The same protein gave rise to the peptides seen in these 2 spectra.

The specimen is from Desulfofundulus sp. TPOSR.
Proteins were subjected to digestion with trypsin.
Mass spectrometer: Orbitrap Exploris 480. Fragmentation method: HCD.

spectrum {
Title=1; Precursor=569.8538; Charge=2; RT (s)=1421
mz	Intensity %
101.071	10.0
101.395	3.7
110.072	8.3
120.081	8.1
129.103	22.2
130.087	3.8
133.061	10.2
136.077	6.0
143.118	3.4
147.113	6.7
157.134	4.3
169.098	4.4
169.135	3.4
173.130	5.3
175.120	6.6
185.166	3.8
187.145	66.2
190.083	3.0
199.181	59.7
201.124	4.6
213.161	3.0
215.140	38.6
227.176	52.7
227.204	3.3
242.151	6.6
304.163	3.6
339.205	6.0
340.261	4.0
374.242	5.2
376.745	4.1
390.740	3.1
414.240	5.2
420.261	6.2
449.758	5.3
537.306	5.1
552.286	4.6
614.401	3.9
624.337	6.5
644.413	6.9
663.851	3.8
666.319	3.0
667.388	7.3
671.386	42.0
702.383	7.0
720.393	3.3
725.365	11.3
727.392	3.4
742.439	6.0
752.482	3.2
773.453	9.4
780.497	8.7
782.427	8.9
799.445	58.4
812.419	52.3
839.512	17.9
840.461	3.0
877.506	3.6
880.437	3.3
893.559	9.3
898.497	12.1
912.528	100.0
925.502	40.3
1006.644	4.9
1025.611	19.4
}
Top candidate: ILLQTRPAIGG (very high, 99%)
Peak identities: 912.528 -> y9, 199.181 -> a2, 799.445 -> y8, 227.176 -> b2, 671.386 -> y7, 1025.611 -> y10, 133.061 -> y2, 101.071 -> Imm-Q, 893.559 -> b8, 242.151 -> int. LQ, 339.205 -> int. PAIG, 414.240 -> y5, 1006.644 -> b9, 169.098 -> int. PA, 340.261 -> b3

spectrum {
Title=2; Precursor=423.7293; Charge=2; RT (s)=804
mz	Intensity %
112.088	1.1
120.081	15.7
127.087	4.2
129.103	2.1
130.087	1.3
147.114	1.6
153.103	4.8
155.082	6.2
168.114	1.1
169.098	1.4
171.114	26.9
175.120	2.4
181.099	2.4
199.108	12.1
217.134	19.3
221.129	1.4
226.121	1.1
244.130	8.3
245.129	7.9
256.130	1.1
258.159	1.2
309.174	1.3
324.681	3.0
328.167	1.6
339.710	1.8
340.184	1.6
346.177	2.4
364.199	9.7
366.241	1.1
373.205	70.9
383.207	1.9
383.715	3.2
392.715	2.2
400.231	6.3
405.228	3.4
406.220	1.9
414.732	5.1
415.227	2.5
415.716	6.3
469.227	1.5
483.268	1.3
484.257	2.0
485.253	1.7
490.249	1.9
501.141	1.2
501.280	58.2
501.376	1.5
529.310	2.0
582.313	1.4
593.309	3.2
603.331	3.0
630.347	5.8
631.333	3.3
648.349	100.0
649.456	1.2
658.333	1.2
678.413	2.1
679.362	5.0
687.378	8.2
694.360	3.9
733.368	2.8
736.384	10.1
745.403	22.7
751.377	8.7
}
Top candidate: TPFTRPQ (very high, 98%)
Peak identities: 648.349 -> y5, 373.205 -> y6^2+, 501.280 -> y4, 171.114 -> a2, 745.403 -> y6, 217.134 -> int. PF-28, 120.081 -> Imm-F, 199.108 -> b2, 364.199 -> y6-18^2+, 244.130 -> y2, 245.129 -> int. PF, 400.231 -> y3, 405.228 -> int. FTR, 603.331 -> b5, 324.681 -> y5^2+, 181.099 -> b2-18, 346.177 -> b3, 484.257 -> y4-17, 383.207 -> y3-17, 328.167 -> b3-18, 483.268 -> y4-18, 258.159 -> int. TR, 226.121 -> y2-18, 112.088 -> Imm-R-17

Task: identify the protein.
Electron transfer flavoprotein subunit alpha (GFC01_11550, A0A6N7ITJ9, Desulfofundulus thermobenzoicus).

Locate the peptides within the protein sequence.
ILLQTRPAIGG (138-148), TPFTRPQ (156-162).

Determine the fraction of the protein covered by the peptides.
They cover 5% of the protein, 18 of its 337 residues.